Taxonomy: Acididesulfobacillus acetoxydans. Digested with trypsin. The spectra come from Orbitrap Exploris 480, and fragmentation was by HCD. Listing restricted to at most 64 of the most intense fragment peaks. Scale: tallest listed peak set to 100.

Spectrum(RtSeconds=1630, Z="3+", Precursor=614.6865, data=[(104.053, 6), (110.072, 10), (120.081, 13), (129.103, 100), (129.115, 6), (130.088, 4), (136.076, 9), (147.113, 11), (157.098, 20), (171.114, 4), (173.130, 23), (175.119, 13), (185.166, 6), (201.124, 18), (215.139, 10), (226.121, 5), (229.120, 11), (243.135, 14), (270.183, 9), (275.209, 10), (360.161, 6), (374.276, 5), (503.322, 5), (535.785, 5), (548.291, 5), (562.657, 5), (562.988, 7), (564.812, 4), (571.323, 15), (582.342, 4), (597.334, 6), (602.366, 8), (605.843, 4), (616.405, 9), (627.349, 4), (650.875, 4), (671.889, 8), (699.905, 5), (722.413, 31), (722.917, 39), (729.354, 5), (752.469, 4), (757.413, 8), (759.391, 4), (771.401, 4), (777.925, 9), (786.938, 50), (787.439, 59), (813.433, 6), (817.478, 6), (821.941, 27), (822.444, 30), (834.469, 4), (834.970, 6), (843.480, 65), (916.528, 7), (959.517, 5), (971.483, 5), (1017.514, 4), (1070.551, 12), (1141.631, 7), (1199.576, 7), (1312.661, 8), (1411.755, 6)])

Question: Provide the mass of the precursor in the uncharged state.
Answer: Subtract 1.00728 from the m/z and multiply the result by 3: 1841.038 Da.

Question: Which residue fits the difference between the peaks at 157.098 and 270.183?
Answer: Here the gap is 113.085, a match for leucine or isoleucine (L/I) with its residue mass of 113.084.

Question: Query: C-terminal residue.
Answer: K, that is, lysine.

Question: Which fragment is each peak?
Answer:
147.113 → y_1 +K
275.209 → y_2 +K
374.276 → y_3 +V
503.322 → y_4 +E
616.405 → y_5 +L
671.889 → y_12++
722.413 → y_13++ +T
786.938 → y_14++ +E
843.480 → y_15++ +L
562.657 → y_15+++
157.098 → b_2 +GV
270.183 → b_3 +L
130.088 → y_1-NH3
777.925 → y_14-H2O++
834.469 → y_15-H2O++
834.970 → y_15-NH3++
129.103 → a_2
201.124 → internal-EV-CO
215.139 → internal-LE-CO
229.120 → internal-EV
243.135 → internal-LE
129.115 → imm R
562.988 → y_15+++ iso1
722.917 → y_13++ iso1
787.439 → y_14++ iso1

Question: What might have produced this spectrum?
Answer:
1) GVLETARAEAEVLEVKK, probability 0.99